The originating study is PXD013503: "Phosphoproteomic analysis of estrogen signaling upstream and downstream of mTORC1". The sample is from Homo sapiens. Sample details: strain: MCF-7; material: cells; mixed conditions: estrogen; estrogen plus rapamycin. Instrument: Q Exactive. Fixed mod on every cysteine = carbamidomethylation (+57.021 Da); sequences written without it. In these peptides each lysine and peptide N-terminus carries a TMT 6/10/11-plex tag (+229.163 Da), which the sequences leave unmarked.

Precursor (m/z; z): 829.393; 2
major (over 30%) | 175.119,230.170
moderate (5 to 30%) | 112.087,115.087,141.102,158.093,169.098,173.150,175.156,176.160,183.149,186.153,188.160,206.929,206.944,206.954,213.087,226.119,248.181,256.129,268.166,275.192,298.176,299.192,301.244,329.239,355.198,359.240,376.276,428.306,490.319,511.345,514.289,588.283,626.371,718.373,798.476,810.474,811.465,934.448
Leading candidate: VVT[Phospho]DTDETELAR
Reliability: 90%
Alternatives: none
Mods: phosphorylation on T3 | Theoretical neutral mass: 1656.7811 Da | Source protein: Eukaryotic translation initiation factor 2 subunit 1 (EIF2S1, P05198) | Location: 277-288 | Species: Homo sapiens | Observed mass: 1656.771 Da | Residues the ladder does not order: T3-D4, T5-D6, E7-E9, L10-A11
Annotation:
112.087 → immonium R-NH3
158.093 → y1-NH3+
175.119 → y1+
230.170 → tag ion
301.244 → a1+
329.239 → b1+
359.240 → y3+
428.306 → b2+
511.345 → b3-H3PO4+
626.371 → b4-H3PO4+
718.373 → y6+
934.448 → y8+